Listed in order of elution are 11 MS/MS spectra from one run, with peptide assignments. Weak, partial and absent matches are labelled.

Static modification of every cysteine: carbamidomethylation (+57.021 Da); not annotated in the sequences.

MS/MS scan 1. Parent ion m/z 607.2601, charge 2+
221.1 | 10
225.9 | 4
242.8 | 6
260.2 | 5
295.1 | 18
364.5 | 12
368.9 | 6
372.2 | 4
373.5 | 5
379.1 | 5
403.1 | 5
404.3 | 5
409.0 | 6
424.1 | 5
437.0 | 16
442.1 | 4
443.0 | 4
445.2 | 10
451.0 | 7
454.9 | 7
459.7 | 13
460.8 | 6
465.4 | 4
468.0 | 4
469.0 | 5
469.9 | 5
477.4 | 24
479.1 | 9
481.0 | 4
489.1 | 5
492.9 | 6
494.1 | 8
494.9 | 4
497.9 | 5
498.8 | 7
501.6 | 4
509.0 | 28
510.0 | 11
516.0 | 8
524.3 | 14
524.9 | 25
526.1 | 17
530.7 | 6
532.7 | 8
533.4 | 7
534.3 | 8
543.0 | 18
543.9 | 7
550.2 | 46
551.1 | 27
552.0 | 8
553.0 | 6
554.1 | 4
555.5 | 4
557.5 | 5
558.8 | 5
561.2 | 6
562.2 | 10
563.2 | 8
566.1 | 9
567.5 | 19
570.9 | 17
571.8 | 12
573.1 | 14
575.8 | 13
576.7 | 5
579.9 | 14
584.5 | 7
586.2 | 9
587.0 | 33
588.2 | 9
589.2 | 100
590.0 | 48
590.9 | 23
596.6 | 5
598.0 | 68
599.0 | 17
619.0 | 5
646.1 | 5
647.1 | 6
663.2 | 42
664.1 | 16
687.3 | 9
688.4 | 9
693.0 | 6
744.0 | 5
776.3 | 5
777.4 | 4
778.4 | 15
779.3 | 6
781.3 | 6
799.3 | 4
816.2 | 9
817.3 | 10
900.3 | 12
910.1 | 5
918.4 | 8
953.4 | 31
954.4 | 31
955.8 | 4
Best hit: MQHEHPGTFE at M+1
Probability correct: 99%
Fragment matches:
295.1,y2 +FE
550.2,y5 +PGT
687.3,y6 +H
816.2,y7 +E
953.4,y8 +H
477.4,y8++
526.1,b4
663.2,b5 +H
817.3,b7 +PG
918.4,b8 +T
799.3,b7-H2O
900.3,b8-H2O
598.0,precursor-H2O++
664.1,b5 13C

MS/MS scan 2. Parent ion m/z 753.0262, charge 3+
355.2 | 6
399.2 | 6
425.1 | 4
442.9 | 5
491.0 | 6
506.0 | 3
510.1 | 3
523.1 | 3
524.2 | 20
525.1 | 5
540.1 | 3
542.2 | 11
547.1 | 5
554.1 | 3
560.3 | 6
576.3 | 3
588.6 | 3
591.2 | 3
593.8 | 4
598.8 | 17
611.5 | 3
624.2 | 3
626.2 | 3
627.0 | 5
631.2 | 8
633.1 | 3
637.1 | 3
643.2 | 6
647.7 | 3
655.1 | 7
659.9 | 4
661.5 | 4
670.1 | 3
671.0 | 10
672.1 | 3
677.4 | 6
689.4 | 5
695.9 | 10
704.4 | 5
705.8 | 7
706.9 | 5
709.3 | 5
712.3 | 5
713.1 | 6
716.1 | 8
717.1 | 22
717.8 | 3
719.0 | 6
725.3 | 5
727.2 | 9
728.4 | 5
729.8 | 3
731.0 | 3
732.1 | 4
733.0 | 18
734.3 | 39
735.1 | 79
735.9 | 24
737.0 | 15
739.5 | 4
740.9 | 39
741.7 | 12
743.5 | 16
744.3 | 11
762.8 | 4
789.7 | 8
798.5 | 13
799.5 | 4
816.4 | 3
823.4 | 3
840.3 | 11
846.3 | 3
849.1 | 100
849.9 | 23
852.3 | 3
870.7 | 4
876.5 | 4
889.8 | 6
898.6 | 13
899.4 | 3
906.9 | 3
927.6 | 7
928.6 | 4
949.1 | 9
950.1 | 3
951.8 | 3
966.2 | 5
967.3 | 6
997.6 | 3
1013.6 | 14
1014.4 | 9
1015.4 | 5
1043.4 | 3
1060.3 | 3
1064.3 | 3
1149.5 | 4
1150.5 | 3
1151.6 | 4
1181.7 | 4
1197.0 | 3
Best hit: ETETVTQGTLPVQDEHGADTK at M+1
Probability correct: 99%
Fragment matches:
598.8,y11++
734.3,y14++ +GTL
798.5,y15++ +Q
849.1,y16++ +T
898.6,y17++ +V
949.1,y18++ +T
1013.6,y19++ +E
560.3,b5
542.2,b5-H2O

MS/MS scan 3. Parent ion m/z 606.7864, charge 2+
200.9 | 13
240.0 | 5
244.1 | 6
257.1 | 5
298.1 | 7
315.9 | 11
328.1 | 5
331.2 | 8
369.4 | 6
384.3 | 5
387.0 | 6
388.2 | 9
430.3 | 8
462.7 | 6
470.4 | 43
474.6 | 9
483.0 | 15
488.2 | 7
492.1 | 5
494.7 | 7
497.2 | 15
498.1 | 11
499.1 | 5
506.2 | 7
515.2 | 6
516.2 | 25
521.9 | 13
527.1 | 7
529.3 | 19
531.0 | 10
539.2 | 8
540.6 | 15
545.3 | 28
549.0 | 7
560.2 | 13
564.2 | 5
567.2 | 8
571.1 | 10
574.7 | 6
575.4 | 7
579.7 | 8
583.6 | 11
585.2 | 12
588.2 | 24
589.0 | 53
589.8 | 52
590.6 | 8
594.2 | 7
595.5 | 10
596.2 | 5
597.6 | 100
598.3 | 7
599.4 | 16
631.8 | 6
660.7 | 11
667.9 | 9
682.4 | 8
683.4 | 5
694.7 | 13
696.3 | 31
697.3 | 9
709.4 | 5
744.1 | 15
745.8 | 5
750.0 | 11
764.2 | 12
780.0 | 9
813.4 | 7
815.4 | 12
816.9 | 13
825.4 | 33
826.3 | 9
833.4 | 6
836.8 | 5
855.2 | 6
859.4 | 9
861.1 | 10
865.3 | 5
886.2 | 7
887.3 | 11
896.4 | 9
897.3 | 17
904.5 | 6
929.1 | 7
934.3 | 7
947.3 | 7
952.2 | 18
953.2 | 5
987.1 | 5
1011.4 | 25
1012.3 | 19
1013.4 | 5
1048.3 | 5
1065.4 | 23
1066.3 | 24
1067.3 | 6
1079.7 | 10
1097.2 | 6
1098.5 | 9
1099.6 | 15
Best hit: LSDAESM(ox)MALK at M+1
Probability correct: 75%
Competing matches: LSDAESMM(ox)ALK at M+1, 20%
Same sequence; the site is what is uncertain.
Fragment matches (best match):
331.2,y3 +ALK
696.3,y6 +SM(ox)M
825.4,y7 +E
896.4,y8 +A
1011.4,y9 +D
506.2,y9++
1098.5,y10 +S
315.9,b3 +LSD
387.0,b4 +A
516.2,b5 +E
952.2,b9
1065.4,b10 +L
298.1,b3-H2O
585.2,b6-H2O
934.3,b9-H2O
488.2,a5
597.6,precursor-H2O++
697.3,y6 13C
826.3,y7 13C
953.2,b9 13C
1012.3,y9 13C

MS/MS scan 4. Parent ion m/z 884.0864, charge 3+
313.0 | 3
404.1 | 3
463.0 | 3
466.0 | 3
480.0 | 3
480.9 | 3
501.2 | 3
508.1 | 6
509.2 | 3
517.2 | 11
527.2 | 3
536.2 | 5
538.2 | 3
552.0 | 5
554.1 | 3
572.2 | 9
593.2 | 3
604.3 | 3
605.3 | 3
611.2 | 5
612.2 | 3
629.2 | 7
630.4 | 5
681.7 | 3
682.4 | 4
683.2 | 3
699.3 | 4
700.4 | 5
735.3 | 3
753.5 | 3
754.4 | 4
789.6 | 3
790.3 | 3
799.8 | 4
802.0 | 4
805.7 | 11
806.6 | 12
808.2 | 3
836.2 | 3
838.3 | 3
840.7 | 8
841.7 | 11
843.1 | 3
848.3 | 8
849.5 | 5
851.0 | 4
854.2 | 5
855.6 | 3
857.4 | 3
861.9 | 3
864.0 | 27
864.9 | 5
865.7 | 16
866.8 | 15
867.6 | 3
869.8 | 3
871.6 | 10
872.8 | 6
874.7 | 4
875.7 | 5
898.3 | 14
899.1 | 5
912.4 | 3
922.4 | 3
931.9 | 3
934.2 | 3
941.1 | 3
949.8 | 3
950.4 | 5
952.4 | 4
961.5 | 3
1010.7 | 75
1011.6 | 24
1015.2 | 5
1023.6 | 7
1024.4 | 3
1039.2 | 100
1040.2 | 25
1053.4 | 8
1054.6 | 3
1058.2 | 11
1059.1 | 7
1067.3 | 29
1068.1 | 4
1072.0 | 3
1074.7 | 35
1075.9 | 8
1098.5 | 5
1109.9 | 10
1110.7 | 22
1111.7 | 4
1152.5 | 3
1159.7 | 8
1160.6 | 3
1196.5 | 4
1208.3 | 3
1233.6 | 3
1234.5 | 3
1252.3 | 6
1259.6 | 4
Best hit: SHSEIVSGTGENIGEVTSGGFSPCLK at M+1
Probability correct: 90%
Fragment matches:
517.2,y4
604.3,y5 +S
952.4,y9
1053.4,y10 +T
1152.5,y11 +V
898.3,b9
1067.3,b22++
1058.2,b22-H2O++
899.1,b9 13C
1054.6,y10 13C

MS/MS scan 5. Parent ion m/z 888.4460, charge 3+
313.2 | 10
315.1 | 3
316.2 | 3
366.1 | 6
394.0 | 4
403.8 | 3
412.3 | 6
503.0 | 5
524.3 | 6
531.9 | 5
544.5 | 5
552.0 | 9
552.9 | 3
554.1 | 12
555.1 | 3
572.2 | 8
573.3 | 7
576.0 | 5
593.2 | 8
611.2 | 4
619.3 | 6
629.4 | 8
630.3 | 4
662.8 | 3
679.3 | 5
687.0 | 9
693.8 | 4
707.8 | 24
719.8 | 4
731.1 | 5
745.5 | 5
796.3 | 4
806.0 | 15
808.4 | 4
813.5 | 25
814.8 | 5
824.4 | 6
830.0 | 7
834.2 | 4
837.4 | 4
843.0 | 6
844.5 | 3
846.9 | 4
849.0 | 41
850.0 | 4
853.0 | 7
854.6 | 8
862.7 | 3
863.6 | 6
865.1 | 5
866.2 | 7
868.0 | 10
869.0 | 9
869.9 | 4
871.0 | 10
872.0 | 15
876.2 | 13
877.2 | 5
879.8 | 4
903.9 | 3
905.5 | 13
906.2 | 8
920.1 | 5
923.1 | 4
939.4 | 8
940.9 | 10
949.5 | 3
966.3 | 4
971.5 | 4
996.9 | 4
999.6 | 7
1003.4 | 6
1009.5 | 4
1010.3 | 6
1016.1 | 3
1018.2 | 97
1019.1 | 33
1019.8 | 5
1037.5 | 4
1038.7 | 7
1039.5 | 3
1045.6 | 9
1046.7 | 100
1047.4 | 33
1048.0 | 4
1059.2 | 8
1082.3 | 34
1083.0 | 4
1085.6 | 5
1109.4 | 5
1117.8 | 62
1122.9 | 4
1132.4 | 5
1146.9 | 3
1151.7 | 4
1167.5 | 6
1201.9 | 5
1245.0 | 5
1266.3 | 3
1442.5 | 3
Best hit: ASTAVAAGPGAIAPDAPAVHAPVM(ox)AYDR
Probability correct: 99%
Fragment matches:
524.3,y4
707.8,y13++
813.5,y15++ +PD
849.0,y16++ +A
905.5,y17++ +I
940.9,y18++ +A
1018.2,y20++ +PG
1046.7,y21++ +G
1082.3,y22++ +A
1117.8,y23++ +A
572.2,b7
629.4,b8 +G
1038.7,b13
313.2,b4-H2O
412.3,b5-H2O
949.5,b12-H2O
854.6,b11 or b20-H2O++
630.3,b8 13C
1039.5,b13 13C

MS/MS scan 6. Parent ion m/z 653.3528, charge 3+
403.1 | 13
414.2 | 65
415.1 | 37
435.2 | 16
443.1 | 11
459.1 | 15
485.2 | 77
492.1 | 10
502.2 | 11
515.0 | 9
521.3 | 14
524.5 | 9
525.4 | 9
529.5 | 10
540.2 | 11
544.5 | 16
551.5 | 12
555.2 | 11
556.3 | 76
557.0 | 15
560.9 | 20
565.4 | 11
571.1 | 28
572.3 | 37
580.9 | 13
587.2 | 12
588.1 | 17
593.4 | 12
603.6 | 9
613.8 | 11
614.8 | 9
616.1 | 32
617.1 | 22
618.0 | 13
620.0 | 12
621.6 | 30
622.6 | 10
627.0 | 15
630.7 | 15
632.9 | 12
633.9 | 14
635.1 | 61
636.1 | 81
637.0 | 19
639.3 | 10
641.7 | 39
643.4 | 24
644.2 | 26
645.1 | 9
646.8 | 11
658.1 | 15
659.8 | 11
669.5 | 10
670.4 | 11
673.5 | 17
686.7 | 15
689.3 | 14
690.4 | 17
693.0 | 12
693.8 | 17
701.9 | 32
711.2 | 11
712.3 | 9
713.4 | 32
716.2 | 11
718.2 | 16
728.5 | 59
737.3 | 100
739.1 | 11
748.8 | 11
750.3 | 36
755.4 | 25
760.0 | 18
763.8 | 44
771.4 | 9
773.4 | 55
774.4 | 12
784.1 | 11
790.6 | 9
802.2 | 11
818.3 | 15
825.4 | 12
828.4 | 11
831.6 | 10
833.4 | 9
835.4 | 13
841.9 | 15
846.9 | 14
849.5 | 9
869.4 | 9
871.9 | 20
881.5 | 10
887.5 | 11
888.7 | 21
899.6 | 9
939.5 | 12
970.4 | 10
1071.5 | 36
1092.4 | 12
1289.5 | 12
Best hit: SASNVITTITADDLAAPGLK
Probability correct: 99%
Fragment matches:
414.2,y4
485.2,y5 +A
556.3,y6 +A
669.5,y7 +L
899.6,y9 +DD
970.4,y10 +A
1071.5,y11 +T
643.4,y13++ +TI
693.8,y14++ +T
750.3,y15++ +I
572.3,b6
887.5,b9 +TTI
1289.5,b13
701.9,b14++ +L
737.3,b15++ +A
869.4,b9-H2O
728.5,b15-H2O++
763.8,b16-H2O++

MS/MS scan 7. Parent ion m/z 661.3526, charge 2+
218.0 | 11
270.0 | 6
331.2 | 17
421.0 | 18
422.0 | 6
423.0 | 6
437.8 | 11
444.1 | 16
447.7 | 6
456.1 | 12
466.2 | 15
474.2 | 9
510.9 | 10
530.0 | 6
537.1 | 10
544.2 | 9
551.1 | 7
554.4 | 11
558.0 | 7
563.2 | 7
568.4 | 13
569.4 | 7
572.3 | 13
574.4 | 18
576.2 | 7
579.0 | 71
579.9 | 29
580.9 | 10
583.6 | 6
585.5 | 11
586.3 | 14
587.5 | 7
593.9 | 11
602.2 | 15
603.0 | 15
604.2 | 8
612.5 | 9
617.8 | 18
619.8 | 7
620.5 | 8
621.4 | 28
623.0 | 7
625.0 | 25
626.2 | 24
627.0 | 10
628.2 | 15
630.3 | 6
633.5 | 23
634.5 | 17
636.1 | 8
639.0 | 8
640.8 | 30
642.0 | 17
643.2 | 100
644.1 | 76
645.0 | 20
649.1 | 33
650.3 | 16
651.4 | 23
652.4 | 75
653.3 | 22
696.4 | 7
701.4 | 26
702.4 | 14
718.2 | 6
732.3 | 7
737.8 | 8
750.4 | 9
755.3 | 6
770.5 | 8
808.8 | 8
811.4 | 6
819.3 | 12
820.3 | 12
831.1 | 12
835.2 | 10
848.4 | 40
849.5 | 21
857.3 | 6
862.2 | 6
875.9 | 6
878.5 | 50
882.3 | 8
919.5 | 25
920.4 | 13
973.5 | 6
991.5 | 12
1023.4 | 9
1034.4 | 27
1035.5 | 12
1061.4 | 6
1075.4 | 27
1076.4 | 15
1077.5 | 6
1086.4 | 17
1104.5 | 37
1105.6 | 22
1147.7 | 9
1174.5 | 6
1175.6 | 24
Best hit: SSLDAFQ(deam)QILAK
Probability correct: 98%
Fragment matches:
218.0,y2 +AK
331.2,y3 +L
572.3,y5 +QI
701.4,y6 +Q(deam)
848.4,y7 +F
919.5,y8 +A
1034.4,y9 +D
1147.7,y10 +L
574.4,y10++
617.8,y11++ +S
474.2,b5
750.4,b7 +FQ(deam)
878.5,b8 +Q
991.5,b9 +I
1104.5,b10 +L
1175.6,b11 +A
270.0,b3-H2O
732.3,b7-H2O
973.5,b9-H2O
652.4,precursor-H2O++
702.4,y6 13C
849.5,y7 13C
920.4,y8 13C
1035.5,y9 13C
1105.6,b10 13C

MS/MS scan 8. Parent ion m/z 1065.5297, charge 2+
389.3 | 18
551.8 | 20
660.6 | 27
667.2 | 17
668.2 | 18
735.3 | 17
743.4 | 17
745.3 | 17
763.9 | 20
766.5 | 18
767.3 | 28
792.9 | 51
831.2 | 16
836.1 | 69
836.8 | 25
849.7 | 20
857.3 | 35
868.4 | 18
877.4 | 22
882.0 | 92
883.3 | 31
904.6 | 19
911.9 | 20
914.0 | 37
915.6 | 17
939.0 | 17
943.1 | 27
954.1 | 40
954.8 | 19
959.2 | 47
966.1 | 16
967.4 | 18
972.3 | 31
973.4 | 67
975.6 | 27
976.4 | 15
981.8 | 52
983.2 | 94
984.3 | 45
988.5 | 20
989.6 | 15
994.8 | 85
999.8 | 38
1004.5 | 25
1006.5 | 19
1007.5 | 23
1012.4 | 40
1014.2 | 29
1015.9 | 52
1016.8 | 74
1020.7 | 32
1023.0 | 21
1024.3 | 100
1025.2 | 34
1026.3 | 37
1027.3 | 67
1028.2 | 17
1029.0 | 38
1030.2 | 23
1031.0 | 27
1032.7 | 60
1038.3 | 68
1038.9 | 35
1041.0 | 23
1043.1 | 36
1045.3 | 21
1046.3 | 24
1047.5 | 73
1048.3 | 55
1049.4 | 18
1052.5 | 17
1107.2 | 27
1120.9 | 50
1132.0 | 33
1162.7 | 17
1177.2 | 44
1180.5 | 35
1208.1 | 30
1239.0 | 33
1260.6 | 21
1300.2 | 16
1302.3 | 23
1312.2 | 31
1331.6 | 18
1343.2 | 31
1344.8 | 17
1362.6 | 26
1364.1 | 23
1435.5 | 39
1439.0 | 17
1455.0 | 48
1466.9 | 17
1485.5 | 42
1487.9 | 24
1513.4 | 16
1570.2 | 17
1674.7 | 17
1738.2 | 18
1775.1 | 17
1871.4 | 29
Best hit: unidentified

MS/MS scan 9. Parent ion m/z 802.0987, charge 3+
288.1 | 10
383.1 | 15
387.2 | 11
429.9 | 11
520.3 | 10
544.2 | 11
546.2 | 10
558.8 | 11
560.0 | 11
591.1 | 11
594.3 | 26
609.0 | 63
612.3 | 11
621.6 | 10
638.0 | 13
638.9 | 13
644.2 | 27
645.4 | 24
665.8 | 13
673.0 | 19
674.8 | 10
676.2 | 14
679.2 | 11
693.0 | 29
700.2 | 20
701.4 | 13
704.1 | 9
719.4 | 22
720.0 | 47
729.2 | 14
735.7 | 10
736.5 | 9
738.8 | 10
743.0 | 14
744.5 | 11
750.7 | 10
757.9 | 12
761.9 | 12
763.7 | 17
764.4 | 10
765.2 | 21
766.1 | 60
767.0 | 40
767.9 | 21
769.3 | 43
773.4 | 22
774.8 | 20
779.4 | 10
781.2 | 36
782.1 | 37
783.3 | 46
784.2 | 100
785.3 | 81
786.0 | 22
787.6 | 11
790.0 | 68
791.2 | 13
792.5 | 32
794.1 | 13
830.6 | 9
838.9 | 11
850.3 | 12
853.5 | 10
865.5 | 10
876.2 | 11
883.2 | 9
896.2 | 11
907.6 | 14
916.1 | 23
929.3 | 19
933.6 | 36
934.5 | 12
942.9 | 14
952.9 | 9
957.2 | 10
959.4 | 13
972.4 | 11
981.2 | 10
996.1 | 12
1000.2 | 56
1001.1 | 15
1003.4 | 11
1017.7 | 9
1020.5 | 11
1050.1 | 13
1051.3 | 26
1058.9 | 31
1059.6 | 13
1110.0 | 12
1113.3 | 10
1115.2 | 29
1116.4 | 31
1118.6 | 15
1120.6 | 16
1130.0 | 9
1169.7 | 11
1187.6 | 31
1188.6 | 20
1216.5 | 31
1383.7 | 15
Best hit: TSLISAMLGEIAPVSGSDTSVVIR at M+1
Probability correct: 50%
Competing matches: TSLISAMLGEIAPVSGSDTSVVLR at M+1, 50%
These differ only by I and L, which have the same mass.
Fragment matches (best match):
288.1,y2 +IR
387.2,y3 +V
933.6,y9
1020.5,y10 +S
1216.5,y12 +PV
609.0,y12++
644.2,y13++ +A
794.1,y16++ +GEI
1003.4,b10
1116.4,b11 +I
1187.6,b12 +A
594.3,b12++
1383.7,b14 +PV
764.4,b16++ +SG
865.5,b18++ +SD
959.4,b20++ +TS
1058.9,b22++ +VV
1115.2,b23++ +I
1000.2,b21-H2O++
916.1,y18++ or b19++
934.5,y9 13C
1188.6,b12 13C

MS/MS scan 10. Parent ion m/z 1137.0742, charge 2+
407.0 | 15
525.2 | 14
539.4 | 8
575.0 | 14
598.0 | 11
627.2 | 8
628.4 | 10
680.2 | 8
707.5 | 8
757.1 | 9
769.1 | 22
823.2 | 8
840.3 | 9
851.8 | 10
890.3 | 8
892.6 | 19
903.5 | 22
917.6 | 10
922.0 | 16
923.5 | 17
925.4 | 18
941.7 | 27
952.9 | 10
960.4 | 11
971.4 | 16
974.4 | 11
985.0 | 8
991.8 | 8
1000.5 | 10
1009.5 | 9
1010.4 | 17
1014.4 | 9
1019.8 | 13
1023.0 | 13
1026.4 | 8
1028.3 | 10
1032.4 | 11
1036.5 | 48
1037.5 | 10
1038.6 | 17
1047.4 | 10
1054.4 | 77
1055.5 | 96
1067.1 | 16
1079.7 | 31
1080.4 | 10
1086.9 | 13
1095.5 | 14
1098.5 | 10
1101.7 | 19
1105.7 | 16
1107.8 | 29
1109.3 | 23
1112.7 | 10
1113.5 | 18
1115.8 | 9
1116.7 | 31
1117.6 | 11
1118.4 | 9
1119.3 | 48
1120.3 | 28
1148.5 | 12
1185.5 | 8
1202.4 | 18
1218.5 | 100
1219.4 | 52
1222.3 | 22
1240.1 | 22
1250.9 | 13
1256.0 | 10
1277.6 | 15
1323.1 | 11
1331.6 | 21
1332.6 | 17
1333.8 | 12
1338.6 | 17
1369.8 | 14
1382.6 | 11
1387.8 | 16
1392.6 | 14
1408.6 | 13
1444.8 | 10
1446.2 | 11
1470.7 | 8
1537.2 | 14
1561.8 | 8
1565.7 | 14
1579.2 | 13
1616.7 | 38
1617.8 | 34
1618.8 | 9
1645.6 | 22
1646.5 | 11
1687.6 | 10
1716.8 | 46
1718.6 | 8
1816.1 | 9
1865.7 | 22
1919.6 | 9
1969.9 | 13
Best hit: ISQEVVGDLLGEEFEGYIFK at M+1
Probability correct: 99%
Fragment matches:
407.0,y3 +IFK
627.2,y5 +GY
903.5,y7 +FE
1032.4,y8 +E
1218.5,y10 +GE
1331.6,y11 +L
1444.8,y12 +L
1616.7,y14 +GD
1079.7,y19++
1054.4,b10
1645.6,b15
1865.7,b17 +GY
1014.4,y8-H2O
923.5,b9-H2O
628.4,a6
1036.5,y18++ or b10-H2O
1219.4,y10 13C
1332.6,y11 13C
1617.8,y14 13C
1646.5,b15 13C

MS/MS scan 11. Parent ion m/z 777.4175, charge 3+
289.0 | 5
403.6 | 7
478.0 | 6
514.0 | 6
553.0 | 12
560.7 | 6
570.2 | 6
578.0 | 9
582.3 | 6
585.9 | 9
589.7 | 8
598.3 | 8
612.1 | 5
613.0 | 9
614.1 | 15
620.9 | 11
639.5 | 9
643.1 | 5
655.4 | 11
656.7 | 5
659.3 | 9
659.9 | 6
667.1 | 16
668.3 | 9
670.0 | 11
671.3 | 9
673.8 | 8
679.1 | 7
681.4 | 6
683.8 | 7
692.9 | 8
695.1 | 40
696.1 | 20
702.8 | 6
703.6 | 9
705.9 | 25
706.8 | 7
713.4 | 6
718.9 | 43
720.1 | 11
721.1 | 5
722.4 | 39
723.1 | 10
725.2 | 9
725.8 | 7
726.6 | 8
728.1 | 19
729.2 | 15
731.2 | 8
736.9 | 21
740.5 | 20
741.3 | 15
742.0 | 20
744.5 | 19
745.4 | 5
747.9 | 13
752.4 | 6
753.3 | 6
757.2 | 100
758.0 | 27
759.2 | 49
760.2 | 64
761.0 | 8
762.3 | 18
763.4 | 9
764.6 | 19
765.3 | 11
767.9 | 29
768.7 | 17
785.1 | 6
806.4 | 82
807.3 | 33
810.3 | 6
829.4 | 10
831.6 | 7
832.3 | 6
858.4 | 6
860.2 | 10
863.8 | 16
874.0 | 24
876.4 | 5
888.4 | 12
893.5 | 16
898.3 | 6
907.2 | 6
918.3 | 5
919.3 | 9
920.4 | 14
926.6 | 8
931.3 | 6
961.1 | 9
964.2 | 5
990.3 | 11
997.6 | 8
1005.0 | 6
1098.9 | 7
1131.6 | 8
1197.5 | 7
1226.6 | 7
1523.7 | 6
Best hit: DVPELIILPVYSALPSEMQSK at M+1
Probability correct: 75%
Fragment matches:
806.4,y7
403.6,y7++
620.9,y11++
718.9,y13++ +PV
888.4,y16++ +IIL
893.5,b8
705.9,b13++
1523.7,b14 +L
762.3,b14++ or b7-H2O
919.3,b17++ or y8
807.3,y7 13C

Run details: Protein digestion was performed with trypsin. Fragmentation was done with CID. Fragment m/z values are accurate only to about 0.5.